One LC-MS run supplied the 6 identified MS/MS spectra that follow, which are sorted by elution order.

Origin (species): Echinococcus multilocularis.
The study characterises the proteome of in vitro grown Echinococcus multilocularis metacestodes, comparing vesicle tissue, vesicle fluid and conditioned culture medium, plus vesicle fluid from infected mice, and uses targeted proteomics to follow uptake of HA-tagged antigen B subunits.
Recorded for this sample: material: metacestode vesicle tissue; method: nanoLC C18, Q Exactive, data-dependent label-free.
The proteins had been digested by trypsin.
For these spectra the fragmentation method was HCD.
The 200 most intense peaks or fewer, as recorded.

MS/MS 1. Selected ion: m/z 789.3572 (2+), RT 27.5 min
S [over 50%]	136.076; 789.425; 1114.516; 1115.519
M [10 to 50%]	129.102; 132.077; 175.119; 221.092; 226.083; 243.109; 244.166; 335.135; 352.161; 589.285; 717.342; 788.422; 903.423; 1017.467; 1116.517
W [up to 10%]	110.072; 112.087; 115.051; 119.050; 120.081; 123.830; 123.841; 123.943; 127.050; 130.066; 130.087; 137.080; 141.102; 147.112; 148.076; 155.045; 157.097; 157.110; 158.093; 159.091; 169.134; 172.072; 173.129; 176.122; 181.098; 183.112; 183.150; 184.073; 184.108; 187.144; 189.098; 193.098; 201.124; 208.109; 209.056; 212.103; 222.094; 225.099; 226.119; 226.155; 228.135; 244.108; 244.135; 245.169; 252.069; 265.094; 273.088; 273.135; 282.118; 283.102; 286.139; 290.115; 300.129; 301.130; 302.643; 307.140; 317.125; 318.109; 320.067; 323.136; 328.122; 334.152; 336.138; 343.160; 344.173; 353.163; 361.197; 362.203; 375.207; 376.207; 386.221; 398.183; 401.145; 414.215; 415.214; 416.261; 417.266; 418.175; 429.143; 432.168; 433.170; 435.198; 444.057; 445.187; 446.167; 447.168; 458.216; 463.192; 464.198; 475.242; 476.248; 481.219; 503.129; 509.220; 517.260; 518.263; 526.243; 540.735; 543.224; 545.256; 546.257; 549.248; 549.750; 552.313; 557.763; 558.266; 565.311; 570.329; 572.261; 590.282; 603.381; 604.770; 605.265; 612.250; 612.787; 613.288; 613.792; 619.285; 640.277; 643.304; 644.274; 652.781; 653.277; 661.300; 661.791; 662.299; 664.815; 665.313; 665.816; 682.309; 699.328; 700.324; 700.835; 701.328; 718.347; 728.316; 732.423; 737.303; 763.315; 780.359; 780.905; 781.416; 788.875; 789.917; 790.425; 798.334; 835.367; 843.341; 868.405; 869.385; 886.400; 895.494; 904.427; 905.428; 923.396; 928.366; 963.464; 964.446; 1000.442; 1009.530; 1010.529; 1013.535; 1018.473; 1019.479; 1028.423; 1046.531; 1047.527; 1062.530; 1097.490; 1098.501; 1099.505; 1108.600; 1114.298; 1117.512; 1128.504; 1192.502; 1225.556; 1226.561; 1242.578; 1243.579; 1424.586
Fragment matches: y1 +R (175.119) | y2 +W (361.197) | y3 +N (475.242) | y4 +N (589.285) | y5 +Q (717.342) | y6 +W (903.423) | y7 +N (1017.467) | y8 +P (1114.516) | y8^2 (557.763) | y9 +Q (1242.578) | b2 +YG (221.092) | b3 +N (335.135) | b4 +Q (463.192) | y1-H2O (157.110) | y1-NH3 (158.093) | y2-NH3 (344.173) | y3-NH3 (458.216) | y4-NH3 (572.261) | y6-NH3 (886.400) | y7-NH3 (1000.442) | y8-NH3 (1097.490) | y8-NH3^2 (549.248) | y9-NH3 (1225.556) | b3-H2O (317.125) | b3-NH3 (318.109) | b4-H2O (445.187) | b4-NH3 (446.167) | b5-NH3 (543.224) | b7-NH3 (843.341) | a2 (193.098) | a3 (307.140) | a4 (435.198) | internal GN (172.072) | internal PN-CO (184.108) | internal PN (212.103) | internal QP (226.119) | internal NQ (243.109) | internal NW-CO (273.135) | internal GNQ (300.129) | internal NW (301.130) | internal PNW (398.183) | internal QPNW (526.243) | immonium R-NH3 (112.087) | immonium Y (136.076) | immonium W (159.091) | immonium Y isotope (137.080) | y1 isotope (176.122) | b2 isotope (222.094) | b3 isotope (336.138) | y2 isotope (362.203) | b4-NH3 isotope (447.168) | b4 isotope (464.198) | y3 isotope (476.248) | y8-NH3^2 isotope (549.750) | y8^2 isotope (558.266) | y5 isotope (718.347) | y6 isotope (904.427) | y6 2nd isotope (905.428) | y7 isotope (1018.473) | y7 2nd isotope (1019.479) | y8-NH3 isotope (1098.501) | y8-NH3 2nd isotope (1099.505) | y8 isotope (1115.519) | y8 2nd isotope (1116.517) | y8 3rd isotope (1117.512) | y9-NH3 isotope (1226.561) | y9 isotope (1243.579)
Top hit: YGNQPNWQNNWR picked at isotope +1
Probability: 0.99
PTMs: none
Molecular formula: C70H93N23O20
Monoisotopic mass: 1575.6967 Da
Bond coverage: 10 of 11
Measured neutral mass: 1576.700 Da (M+1 peak)

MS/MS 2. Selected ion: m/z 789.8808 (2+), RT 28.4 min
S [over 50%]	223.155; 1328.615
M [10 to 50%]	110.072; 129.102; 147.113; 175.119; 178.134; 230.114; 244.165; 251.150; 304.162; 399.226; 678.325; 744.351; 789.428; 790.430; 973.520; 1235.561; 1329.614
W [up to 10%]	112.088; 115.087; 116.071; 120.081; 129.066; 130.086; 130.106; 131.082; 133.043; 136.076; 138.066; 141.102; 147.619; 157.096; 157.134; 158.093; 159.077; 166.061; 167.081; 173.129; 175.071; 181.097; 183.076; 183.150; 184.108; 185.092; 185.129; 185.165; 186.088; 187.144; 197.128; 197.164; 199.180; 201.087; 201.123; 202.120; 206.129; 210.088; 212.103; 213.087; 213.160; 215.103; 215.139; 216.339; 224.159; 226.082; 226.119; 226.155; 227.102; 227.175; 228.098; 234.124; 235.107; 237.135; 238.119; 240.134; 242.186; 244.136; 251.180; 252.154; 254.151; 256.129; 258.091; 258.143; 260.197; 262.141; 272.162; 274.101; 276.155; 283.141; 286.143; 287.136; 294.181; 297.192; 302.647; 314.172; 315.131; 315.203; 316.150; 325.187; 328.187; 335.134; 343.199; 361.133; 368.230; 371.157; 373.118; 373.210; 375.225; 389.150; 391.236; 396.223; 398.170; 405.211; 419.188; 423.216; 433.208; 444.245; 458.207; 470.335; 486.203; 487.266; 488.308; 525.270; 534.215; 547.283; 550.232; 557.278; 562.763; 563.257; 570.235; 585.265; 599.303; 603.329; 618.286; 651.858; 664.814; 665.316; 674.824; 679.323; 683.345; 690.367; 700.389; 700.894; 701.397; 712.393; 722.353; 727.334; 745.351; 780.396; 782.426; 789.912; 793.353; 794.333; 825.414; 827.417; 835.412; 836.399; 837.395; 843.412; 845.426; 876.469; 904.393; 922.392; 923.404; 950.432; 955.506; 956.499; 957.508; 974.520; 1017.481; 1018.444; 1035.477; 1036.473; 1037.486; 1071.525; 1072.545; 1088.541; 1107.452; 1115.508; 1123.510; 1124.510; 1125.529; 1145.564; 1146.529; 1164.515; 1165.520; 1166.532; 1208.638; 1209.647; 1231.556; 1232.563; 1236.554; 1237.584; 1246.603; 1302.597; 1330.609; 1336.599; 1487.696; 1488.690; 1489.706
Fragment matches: y1 +K (147.113) | y2 +E (276.155) | y4 +RD (547.283) | y5 +M (678.325) | y6 +D (793.353) | y7 +E (922.392) | y8 +L (1035.477) | y9 +E (1164.515) | y10 +A (1235.561) | y10^2 (618.286) | y11^2 +L (674.824) | b2 +AG (129.066) | b3 +T (230.114) | b4 +L (343.199) | b12 (1302.597) | y1-H2O (129.102) | y1-NH3 (130.086) | y2-H2O (258.143) | y7-H2O (904.393) | y8-H2O (1017.481) | y8-NH3 (1018.444) | b3-H2O (212.103) | b4-H2O (325.187) | b5-H2O (396.223) | b6-H2O (525.270) | a3 (202.120) | a4 (315.203) | immonium R-NH3 (112.088) | y1-H2O isotope (130.106) | y5 isotope (679.323) | y8 isotope (1036.473) | y9 isotope (1165.520) | y9 2nd isotope (1166.532) | y10 isotope (1236.554)
Top hit: AGTLAELEDMRDEK picked at isotope +1
Probability: 0.99
PTMs: none
Molecular formula: C64H108N18O26S
Monoisotopic mass: 1576.7403 Da
Bond coverage: 11 of 13
Measured neutral mass: 1577.747 Da (M+1 peak)

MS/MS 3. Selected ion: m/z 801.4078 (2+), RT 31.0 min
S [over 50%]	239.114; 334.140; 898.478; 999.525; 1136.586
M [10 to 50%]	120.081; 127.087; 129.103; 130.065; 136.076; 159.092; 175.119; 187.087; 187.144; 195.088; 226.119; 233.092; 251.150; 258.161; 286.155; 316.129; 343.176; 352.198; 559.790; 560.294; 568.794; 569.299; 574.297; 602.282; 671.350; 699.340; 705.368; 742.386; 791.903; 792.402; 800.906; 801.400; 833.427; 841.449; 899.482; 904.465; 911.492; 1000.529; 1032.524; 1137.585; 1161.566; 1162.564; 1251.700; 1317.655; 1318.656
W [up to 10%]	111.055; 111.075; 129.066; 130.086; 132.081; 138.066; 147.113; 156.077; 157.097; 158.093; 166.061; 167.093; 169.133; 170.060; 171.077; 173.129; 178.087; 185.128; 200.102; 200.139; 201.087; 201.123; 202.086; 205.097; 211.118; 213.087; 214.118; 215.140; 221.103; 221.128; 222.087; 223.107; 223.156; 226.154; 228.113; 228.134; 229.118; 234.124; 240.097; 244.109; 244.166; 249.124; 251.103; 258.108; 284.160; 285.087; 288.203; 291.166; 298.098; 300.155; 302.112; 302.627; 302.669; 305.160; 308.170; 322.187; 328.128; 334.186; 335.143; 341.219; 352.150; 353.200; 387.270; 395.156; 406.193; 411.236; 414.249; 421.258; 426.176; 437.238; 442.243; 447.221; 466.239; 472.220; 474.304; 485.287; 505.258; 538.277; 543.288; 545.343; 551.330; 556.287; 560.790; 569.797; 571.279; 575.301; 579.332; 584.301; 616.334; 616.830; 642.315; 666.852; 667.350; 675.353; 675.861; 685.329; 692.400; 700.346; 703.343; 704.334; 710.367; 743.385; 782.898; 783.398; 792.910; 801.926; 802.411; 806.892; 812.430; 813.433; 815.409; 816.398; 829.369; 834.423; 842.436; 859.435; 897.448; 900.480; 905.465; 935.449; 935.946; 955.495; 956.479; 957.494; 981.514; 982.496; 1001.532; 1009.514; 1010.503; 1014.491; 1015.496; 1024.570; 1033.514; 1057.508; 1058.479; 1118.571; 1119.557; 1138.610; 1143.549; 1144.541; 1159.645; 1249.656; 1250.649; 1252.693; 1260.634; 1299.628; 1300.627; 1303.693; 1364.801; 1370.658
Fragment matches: y1 +R (175.119) | y2 +F (322.187) | y3 +V (421.258) | y5 +SY (671.350) | y6 +A (742.386) | y7 +V (841.449) | y8 +G (898.478) | y9 +T (999.525) | y10 +H (1136.586) | y10^2 (568.794) | y11 +L (1249.656) | b2 +YS (251.103) | b3 +T (352.150) | b6 +LHT (703.343) | b8 +GV (859.435) | y1-NH3 (158.093) | y2-NH3 (305.160) | y9-H2O (981.514) | y9-NH3 (982.496) | y10-H2O (1118.571) | y10-NH3 (1119.557) | y10-H2O^2 (559.790) | y11-H2O^2 (616.334) | y12-H2O^2 (666.852) | y13-H2O^2 (710.367) | b2-H2O (233.092) | b3-H2O (334.140) | b4-H2O (447.221) | b6-H2O (685.329) | a2 (223.107) | precursor-H2O^2 (791.903) | precursor^2 (800.906) | internal GV-CO (129.103) | internal GV (157.097) | internal TL-CO (187.144) | internal HT-CO (211.118) | internal TL (215.140) | internal HT-H2O (221.103) | internal LH-CO (223.156) | internal GVA (228.134) | internal HT (239.114) | internal LH (251.150) | internal TLH-H2O (334.186) | internal TLH (352.198) | immonium F (120.081) | immonium Y (136.076) | b3-H2O isotope (335.143) | internal TLH isotope (353.200) | y10-H2O^2 isotope (560.294) | y10-H2O^2 2nd isotope (560.790) | y10^2 isotope (569.299) | y10^2 2nd isotope (569.797) | y11-H2O^2 isotope (616.830) | y12-H2O^2 isotope (667.350) | y6 isotope (743.385) | precursor-H2O^2 isotope (792.402) | precursor-H2O^2 2nd isotope (792.910) | y8 isotope (899.482) | y8 2nd isotope (900.480) | y9 isotope (1000.529) | y9 2nd isotope (1001.532) | y10 isotope (1137.585) | y11 isotope (1250.649)
Top hit: YSTLHTGVASYVFR picked at isotope +1
Probability: 0.99
PTMs: none
Molecular formula: C74H109N19O21
Monoisotopic mass: 1599.8045 Da
Bond coverage: 11 of 13
Measured neutral mass: 1600.801 Da (M+1 peak)

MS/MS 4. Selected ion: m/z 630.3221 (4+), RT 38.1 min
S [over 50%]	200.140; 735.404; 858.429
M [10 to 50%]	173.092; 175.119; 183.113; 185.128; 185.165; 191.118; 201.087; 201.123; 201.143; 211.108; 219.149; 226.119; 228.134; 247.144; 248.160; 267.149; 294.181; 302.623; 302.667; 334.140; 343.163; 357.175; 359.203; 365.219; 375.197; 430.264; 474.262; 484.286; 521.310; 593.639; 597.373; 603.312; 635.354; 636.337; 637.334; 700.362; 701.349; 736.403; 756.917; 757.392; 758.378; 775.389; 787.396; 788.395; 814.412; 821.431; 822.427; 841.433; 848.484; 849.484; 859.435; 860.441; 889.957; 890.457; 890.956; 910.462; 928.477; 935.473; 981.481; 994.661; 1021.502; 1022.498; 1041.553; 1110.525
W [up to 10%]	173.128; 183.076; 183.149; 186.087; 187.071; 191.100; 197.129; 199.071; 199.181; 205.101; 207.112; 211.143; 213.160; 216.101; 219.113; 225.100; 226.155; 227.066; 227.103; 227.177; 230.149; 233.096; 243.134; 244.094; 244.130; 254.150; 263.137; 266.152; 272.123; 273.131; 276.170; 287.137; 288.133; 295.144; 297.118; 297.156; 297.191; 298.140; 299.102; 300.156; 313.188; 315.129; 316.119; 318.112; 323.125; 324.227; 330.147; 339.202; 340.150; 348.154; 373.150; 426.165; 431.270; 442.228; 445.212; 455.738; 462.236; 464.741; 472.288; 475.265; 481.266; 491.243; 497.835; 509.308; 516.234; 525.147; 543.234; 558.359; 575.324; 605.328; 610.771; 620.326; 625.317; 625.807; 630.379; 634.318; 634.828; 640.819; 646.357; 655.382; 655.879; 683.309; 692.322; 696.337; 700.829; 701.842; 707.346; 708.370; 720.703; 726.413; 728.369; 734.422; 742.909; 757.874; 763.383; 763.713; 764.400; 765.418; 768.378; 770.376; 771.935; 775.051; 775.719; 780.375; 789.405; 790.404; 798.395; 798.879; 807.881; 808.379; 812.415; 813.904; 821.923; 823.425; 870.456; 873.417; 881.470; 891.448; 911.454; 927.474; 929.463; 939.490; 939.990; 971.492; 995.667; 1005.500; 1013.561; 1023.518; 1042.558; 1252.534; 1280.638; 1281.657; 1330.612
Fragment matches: y1 +R (175.119) | y3 +AE (375.197) | y4 +V (474.262) | y5 +E (603.312) | y6 +P (700.362) | y7 +S (787.396) | y8 +A (858.429) | y9 +Y (1021.502) | y13^2 (700.829) | y15^2 +LI (813.904) | y17^2 +DK (935.473) | y21^3 (763.383) | b2 +NL (228.134) | b3 +E (357.175) | y2-NH3 (287.137) | y7-NH3 (770.376) | y13-NH3^2 (692.322) | b2-NH3 (211.108) | b3-NH3 (340.150) | a2 (200.140) | precursor-NH3^4 (625.317) | internal EVA (300.156) | internal EAF-H2O (330.147) | internal FAD (334.140) | internal EAF (348.154) | internal FADK (462.236) | a2 isotope (201.143) | y4 isotope (475.265) | y21^3 isotope (763.713) | y7 isotope (788.395) | y7 2nd isotope (789.405) | y7 3rd isotope (790.404) | y15^2 isotope (814.412) | y8 isotope (859.435) | y8 2nd isotope (860.441) | y9 isotope (1022.498)
Top hit: NLEAFADKLIAGNHYASPEVAER picked at isotope +3
Probability: 0.98
PTMs: none
Molecular formula: C111H171N31O36
Monoisotopic mass: 2514.2503 Da
Bond coverage: 13 of 22
Measured neutral mass: 2517.259 Da (M+3 peak)

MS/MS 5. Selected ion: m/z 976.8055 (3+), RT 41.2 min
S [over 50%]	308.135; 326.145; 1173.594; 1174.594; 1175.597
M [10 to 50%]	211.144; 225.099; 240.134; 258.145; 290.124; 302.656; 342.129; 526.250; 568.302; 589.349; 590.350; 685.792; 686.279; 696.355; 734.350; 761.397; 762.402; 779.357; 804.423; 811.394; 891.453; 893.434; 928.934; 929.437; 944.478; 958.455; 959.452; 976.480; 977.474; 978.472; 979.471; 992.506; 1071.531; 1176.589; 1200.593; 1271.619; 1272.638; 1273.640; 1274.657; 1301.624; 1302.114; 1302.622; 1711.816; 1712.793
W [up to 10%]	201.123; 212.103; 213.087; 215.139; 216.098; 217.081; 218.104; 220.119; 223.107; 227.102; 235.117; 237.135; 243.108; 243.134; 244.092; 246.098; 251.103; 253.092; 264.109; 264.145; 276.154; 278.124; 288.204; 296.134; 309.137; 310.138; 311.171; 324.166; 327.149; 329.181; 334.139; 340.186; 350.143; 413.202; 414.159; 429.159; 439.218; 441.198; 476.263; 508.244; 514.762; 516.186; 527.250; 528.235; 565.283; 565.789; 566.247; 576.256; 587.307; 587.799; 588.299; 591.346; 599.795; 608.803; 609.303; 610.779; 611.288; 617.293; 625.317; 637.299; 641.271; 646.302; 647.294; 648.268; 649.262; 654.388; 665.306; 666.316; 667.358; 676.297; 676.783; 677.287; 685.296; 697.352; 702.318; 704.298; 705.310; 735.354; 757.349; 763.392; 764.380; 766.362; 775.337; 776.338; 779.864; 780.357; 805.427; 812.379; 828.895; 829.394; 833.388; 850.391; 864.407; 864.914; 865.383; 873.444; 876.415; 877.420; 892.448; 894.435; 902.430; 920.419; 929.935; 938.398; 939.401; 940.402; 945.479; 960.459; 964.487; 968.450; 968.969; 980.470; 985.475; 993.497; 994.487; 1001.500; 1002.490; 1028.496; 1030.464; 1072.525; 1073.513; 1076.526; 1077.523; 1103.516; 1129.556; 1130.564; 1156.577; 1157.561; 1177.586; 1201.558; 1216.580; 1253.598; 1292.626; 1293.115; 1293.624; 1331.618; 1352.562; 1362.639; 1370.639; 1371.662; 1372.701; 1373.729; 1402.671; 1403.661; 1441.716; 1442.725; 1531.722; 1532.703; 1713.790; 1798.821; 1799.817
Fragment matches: y2 +EK (276.154) | y3 +Y (439.218) | y4 +S (526.250) | y5 +V (625.317) | y6 +A (696.355) | y7 +D (811.394) | y8 +F (958.455) | y9 +I (1071.531) | y10 +E (1200.593) | y11 +A (1271.619) | y15 (1711.816) | y16 +S (1798.821) | y17^2 +H (968.450) | y23^2 (1301.624) | b3 +TSH (326.145) | b4^2 +P (212.103) | b7 +IEV (764.380) | b8 +E (893.434) | b9 +V (992.506) | b10 +H (1129.556) | b10^2 (565.283) | b11 +S (1216.580) | b11^2 (608.803) | b14^2 +PDE (779.357) | b15^2 +V (828.895) | b16^2 +A (864.407) | b17^2 +E (928.934) | b18^2 +I (985.475) | b22^2 (1201.558) | y2-H2O (258.145) | y4-H2O (508.244) | y11-H2O (1253.598) | y19-H2O^2 (1073.513) | y23-H2O^2 (1292.626) | b3-H2O (308.135) | b6-H2O^2 (324.166) | b11-H2O^2 (599.795) | internal FDA (334.139) | internal PIE (340.186) | internal PDE (342.129) | internal SPDE (429.159) | internal PDEV (441.198) | internal PDEVAE (641.271) | b3-H2O isotope (309.137) | b3 isotope (327.149) | y4 isotope (527.250) | b10^2 isotope (565.789) | b11^2 isotope (609.303) | y6 isotope (697.352) | b14^2 isotope (779.864) | b15^2 isotope (829.394) | b16^2 isotope (864.914) | b8 isotope (894.435) | b17^2 isotope (929.437) | b17^2 2nd isotope (929.935) | y8 isotope (959.452) | y8 2nd isotope (960.459) | y9 isotope (1072.525) | b10 isotope (1130.564) | y16 isotope (1799.817)
Top hit: TSHPIEVEVHSPDEVAEIFDAVSYEK picked at isotope +1
Probability: 0.99
PTMs: none
Molecular formula: C130H195N31O46
Monoisotopic mass: 2926.3872 Da
Bond coverage: 18 of 25
Measured neutral mass: 2927.395 Da (M+1 peak)

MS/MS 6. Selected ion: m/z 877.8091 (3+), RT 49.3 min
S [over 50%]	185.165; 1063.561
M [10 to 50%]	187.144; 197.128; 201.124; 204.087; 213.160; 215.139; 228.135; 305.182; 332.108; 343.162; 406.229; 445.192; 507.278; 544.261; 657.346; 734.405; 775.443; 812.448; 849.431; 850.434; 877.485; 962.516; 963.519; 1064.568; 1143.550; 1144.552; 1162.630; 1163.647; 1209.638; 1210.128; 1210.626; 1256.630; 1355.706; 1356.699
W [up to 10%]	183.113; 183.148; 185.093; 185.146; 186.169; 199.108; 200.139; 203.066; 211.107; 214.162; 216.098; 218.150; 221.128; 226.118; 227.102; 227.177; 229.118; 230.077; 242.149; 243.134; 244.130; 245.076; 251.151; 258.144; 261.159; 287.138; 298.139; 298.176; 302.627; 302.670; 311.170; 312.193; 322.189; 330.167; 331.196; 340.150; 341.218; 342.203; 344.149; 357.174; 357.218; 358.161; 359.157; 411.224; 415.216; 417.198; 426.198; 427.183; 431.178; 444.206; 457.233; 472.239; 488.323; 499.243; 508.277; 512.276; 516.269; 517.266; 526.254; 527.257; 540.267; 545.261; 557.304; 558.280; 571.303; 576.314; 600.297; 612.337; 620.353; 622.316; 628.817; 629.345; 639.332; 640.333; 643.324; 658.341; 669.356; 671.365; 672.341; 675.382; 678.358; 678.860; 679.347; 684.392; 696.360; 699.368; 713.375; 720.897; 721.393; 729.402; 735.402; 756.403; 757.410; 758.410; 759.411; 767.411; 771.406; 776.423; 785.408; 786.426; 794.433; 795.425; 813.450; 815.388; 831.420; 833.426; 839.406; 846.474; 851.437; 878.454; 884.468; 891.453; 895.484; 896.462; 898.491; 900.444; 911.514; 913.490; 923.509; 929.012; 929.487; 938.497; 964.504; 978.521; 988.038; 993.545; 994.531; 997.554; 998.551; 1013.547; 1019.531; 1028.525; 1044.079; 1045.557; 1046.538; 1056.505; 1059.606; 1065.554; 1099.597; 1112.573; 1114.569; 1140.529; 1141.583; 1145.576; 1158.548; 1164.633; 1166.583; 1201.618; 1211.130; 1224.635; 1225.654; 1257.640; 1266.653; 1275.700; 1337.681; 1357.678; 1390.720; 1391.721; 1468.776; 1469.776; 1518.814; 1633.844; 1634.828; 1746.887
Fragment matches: y2 +AK (218.150) | y3 +S (305.182) | y4 +T (406.229) | y5 +T (507.278) | y6 +I (620.353) | y7 +N (734.405) | y8 +D (849.431) | y9 +L (962.516) | y10 +T (1063.561) | y11 +V (1162.630) | y12 +L (1275.700) | y15 +DKD (1633.844) | y19^2 (1044.079) | y22^2 +SDE (1209.638) | b2 +VL (213.160) | b4 +SD (415.216) | b5 +E (544.261) | b6 +L (657.346) | b7 +V (756.403) | b8 +Q (884.468) | b9 +L (997.554) | b10 +D (1112.573) | b12 +KD (1355.706) | b12^2 (678.358) | b13 +L (1468.776) | y2-H2O (200.139) | y2-NH3 (201.124) | y8-H2O (831.420) | y10-H2O (1045.557) | y10-NH3 (1046.538) | y17-H2O^2 (929.012) | y17-NH3^2 (929.487) | y20-H2O^2 (1099.597) | b5-H2O (526.254) | b6-H2O (639.332) | b11-NH3^2 (612.337) | b12-H2O (1337.681) | b12-H2O^2 (669.356) | a2 (185.165) | a5 (516.269) | a6 (629.345) | internal TL-CO (187.144) | internal TL-H2O (197.128) | internal SD (203.066) | internal TL (215.139) | internal VQ (228.135) | internal LD (229.118) | internal DN (230.077) | internal QL (242.149) | internal EL (243.134) | internal DK (244.130) | internal DE (245.076) | internal TLD (330.167) | internal SDE (332.108) | internal DEL-H2O (340.150) | internal LVQ (341.218) | internal ELV (342.203) | internal LDN (343.162) | internal QLD (357.174) | internal DEL (358.161) | internal DKD (359.157) | internal TLDN (444.206) | internal LSDE (445.192) | internal LDKD (472.239) | a2 isotope (186.169) | b2 isotope (214.162) | y5 isotope (508.277) | b5-H2O isotope (527.257) | b5 isotope (545.261) | b6-H2O isotope (640.333) | b12^2 isotope (678.860) | y7 isotope (735.402) | b7 isotope (757.410) | b7 2nd isotope (758.410) | y8 isotope (850.434) | y8 2nd isotope (851.437) | y9 isotope (963.519) | b9 isotope (998.551) | y10 isotope (1064.568) | b12 isotope (1356.699) | b13 isotope (1469.776)
Top hit: VLSDELVQLDKDLVTLDNITTSAK picked at isotope +1
Probability: 0.99
PTMs: none
Molecular formula: C114H196N28O42
Monoisotopic mass: 2629.4062 Da
Bond coverage: 19 of 23
Measured neutral mass: 2630.405 Da (M+1 peak)